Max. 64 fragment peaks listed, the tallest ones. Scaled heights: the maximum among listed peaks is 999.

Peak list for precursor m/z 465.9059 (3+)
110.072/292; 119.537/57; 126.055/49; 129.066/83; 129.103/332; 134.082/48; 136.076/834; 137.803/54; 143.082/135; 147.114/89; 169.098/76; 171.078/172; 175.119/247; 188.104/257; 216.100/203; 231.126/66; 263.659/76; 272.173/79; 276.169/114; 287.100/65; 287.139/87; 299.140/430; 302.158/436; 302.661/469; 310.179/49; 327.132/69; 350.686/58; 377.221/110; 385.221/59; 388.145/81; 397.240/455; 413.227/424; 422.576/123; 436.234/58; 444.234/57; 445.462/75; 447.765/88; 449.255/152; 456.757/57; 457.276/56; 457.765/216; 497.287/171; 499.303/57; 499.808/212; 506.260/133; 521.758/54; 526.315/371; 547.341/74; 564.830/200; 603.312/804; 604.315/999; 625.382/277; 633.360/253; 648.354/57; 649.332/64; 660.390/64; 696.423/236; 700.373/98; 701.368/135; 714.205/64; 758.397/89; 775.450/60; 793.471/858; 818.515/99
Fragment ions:
m/z 175.119: y1 +R
m/z 276.169: y2 +T
m/z 413.227: y3 +H
m/z 526.315: y4 +I
m/z 263.659: y4^2
m/z 625.382: y5 +V
m/z 696.423: y6 +A
m/z 793.471: y7 +P
m/z 397.240: y7^2
m/z 447.765: y8^2 +T
m/z 216.100: b2 +NT
m/z 388.145: b4 +GD
m/z 775.450: y7-H2O
m/z 188.104: a2
m/z 287.100: int(GDN)
m/z 110.072: imm H
Putative peptide: NTGDNTPAVIHTR (99%)
Mods: none | Calculated monoisotopic mass: 1394.6902 Da | Precursor mass error: +4.0 ppm | Precursor neutral mass: 1394.696 Da | Order taken from the database: N1-T2, G3-D4

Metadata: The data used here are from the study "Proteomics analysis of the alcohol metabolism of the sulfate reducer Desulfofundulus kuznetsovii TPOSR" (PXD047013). Species: Desulfofundulus sp. TPOSR. The sample: strain: TPOSR (DSM 110707); genome: GCF_011393055.1; material: cells; treatment: lactate (20 mM) as electron donor; time: mid-exponential phase. The proteins were cleaved with trypsin. Acquired on Orbitrap Exploris 480 with HCD.